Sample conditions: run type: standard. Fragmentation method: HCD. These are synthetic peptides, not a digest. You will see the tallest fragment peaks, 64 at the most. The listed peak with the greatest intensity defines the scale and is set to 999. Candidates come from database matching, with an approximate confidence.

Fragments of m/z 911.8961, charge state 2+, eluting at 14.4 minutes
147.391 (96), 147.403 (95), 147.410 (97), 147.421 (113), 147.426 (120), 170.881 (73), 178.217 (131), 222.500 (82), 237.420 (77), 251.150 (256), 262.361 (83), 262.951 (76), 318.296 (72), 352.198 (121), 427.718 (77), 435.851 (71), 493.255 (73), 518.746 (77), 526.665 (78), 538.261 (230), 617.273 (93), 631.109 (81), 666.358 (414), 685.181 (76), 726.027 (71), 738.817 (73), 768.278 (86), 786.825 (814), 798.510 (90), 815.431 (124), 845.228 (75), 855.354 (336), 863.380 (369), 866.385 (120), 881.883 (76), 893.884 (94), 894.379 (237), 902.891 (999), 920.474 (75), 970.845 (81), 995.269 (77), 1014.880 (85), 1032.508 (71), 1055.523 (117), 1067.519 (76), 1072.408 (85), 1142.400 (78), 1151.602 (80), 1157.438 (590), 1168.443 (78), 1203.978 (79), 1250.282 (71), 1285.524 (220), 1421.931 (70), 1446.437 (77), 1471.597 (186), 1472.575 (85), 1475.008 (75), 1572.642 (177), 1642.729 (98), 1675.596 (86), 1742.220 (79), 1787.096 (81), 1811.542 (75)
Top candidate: IHTGEKPYEC[+57.0215]SEC[+57.0215]GR
Estimated probability: 90%
Elemental formula: C74H115N23O27S2 | Intensity explained: 49% | Bonds covered: 6 of 14 | Order not shown by the fragments: G4-E5, P7-E9, C10-R15
Fragment annotation: 902.891 is precursor-H2O++; 786.825 is y13++; 1157.438 is y9; 666.358 is b6; 855.354 is y14++; 251.150 is b2; 538.261 is b5; 1285.524 is y10; 1471.597 is y12; 1572.642 is y13; 352.198 is b3; 1055.523 is b9; 768.278 is y6